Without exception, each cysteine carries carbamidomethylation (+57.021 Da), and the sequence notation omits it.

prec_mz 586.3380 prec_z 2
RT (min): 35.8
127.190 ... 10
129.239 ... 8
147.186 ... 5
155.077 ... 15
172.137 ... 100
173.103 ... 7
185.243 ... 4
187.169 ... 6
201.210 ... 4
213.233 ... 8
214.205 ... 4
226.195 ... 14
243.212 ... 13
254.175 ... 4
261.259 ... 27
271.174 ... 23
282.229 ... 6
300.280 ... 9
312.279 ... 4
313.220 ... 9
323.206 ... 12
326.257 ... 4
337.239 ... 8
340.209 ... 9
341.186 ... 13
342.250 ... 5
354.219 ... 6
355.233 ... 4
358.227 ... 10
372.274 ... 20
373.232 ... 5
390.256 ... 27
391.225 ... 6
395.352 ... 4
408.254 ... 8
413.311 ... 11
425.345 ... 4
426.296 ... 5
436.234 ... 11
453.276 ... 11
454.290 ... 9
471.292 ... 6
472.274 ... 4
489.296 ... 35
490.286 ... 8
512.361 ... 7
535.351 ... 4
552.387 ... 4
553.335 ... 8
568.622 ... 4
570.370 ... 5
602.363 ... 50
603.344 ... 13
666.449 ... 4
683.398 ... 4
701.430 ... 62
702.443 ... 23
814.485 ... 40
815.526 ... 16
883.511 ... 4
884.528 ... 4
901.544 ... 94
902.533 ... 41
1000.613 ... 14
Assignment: GNVSLVLVENK
Conf.: 90%
PTMs: none; Chemical formula: C51H90N14O17; Monoisotopic mass: 1170.6608 Da; Precursor error: +0.5 ppm; Explained intensity: 19%; Backbone bonds with an ion: 4 of 10; Measured neutral mass: 1170.661 Da; Residues whose order the peaks leave open: G1-N2, S4-L5, V6-L7, V8-K11
Peaks accounted for: 683.398: b7, 701.430: y6, 883.511: y8-H2O, 901.544: y8, 1000.613: y9

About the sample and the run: The spectra were recorded with HCD fragmentation. The peptides are synthetic standards.